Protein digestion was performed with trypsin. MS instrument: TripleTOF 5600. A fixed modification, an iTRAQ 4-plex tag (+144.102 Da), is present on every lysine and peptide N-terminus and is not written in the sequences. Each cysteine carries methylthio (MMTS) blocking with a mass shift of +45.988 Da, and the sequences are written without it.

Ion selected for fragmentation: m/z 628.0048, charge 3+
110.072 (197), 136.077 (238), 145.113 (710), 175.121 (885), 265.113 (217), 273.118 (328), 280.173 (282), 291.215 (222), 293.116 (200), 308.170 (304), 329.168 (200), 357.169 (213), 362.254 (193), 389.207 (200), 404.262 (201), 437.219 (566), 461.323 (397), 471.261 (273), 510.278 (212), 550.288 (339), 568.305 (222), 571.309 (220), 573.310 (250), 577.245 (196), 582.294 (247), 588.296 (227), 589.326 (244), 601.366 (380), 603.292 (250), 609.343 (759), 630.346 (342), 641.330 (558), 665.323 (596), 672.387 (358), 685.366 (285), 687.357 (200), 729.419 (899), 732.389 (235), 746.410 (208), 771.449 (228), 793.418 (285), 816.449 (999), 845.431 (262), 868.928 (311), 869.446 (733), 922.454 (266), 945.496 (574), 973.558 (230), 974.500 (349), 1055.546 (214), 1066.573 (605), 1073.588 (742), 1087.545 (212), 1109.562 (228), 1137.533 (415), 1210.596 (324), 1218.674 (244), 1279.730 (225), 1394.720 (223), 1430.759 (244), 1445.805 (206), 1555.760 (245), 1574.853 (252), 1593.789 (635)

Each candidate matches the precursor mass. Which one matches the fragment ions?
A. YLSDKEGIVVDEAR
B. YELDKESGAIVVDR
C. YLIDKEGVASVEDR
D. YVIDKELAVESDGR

YELDKESGAIVVDR, listed as B. Match counts for b and y ions: 4 for A, 16 for B, 3 for C and 3 for D.

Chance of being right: 99%
Explained peaks: 175.121 y1; 389.207 y3; 601.366 y5; 729.419 y7; 816.449 y8; 945.496 y9; 609.343 y10²⁺; 1445.805 y12; 1574.853 y13; 308.170 b1; 437.219 b2; 665.323 b4; 1066.573 b6; 1210.596 b8; 641.330 b9²⁺; 1394.720 b10; 273.118 y2-NH3; 471.261 y4-NH3; 568.305 b7-H2O²⁺; 280.173 a1; 136.077 Imm-Y